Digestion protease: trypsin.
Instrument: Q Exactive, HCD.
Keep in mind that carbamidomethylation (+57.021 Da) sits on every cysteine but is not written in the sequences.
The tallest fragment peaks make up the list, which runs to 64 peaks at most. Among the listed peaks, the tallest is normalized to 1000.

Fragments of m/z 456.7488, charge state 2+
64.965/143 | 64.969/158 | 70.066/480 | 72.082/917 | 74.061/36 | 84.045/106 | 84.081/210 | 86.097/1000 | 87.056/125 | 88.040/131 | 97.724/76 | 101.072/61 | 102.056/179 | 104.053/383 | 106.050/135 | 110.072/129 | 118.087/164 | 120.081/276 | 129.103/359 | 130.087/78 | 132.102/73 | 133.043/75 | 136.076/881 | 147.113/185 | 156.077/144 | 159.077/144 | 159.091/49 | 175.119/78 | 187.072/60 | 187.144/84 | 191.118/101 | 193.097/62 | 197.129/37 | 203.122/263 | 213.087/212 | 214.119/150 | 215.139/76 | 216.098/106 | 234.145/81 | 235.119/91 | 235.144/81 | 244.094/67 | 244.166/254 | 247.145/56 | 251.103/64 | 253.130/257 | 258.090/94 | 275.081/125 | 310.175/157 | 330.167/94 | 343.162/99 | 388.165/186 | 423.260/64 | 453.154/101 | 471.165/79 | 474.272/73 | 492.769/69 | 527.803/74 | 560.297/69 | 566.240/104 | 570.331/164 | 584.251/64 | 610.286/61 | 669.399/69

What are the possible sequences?
NEVFIYK
Confidence: 0.90

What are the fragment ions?
72.082 (imm(V)) | 84.045 (imm(E-H2O)) | 84.081 (imm(K-NH3)) | 86.097 (imm(L/I)) | 87.056 (a1) | 102.056 (imm(E)) | 120.081 (imm(F)) | 129.103 (y1-H2O) | 130.087 (y1-NH3) | 136.076 (imm(Y)) | 147.113 (y1) | 216.098 (a2) | 244.094 (b2) | 310.175 (y2) | 343.162 (b3) | 423.260 (y3) | 570.331 (y4) | 669.399 (y5)

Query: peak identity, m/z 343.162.
That peak, m/z 343.162, is b3: the first 3 residues (NEV), charge 1+.

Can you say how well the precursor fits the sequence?
Error in ppm: +8.5 (calculated m/z 456.7449).